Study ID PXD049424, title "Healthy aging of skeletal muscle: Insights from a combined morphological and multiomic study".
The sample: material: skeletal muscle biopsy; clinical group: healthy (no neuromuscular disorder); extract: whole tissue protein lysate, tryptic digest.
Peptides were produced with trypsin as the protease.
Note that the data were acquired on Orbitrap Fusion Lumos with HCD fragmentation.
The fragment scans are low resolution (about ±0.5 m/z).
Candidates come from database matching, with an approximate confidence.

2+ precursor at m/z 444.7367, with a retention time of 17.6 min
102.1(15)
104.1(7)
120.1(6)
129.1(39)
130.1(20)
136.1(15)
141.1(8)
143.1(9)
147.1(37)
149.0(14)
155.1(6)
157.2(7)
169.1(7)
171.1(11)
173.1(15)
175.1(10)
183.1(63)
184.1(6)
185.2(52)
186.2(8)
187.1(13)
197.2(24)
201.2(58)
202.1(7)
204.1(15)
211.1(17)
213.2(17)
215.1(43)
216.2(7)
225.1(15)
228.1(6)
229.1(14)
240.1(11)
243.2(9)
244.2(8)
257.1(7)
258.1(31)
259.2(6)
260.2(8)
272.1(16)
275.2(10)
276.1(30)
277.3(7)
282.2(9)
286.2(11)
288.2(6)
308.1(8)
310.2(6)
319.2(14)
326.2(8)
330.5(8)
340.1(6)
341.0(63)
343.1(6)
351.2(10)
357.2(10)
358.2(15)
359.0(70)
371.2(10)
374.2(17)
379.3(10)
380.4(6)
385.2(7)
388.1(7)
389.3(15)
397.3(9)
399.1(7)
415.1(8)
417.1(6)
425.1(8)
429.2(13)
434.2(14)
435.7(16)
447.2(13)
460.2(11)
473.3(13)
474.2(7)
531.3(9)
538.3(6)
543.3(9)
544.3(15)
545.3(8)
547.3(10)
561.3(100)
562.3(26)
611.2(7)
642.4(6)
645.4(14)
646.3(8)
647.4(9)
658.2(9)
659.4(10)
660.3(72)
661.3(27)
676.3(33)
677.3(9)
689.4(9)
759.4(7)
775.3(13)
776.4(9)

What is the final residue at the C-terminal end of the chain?
Lysine, symbol K.

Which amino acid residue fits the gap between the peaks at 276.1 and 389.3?
gap=113.2; residue=leucine or isoleucine (L/I); residue mass=113.1

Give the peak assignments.
147.1 (y1 +K), 276.1 (y2 +E), 389.3 (y3 +L), 561.3 (y5 +DG), 660.3 (y6 +V), 759.4 (y7 +V), 229.1 (b2 +EV), 129.1 (y1-H2O), 642.4 (y6-H2O), 211.1 (b2-H2O), 310.2 (b3-H2O), 425.1 (b4-H2O), 102.1 (a1), 201.2 (a2), 435.7 (p-H2O++), 562.3 (y5 13C), 661.3 (y6 13C)

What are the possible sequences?
EVVDGLEK
P(correct): 85%

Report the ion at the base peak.
What appears at m/z 561.3 is y5, namely the last 5 residues (DGLEK), charge 1+.

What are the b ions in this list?
b2.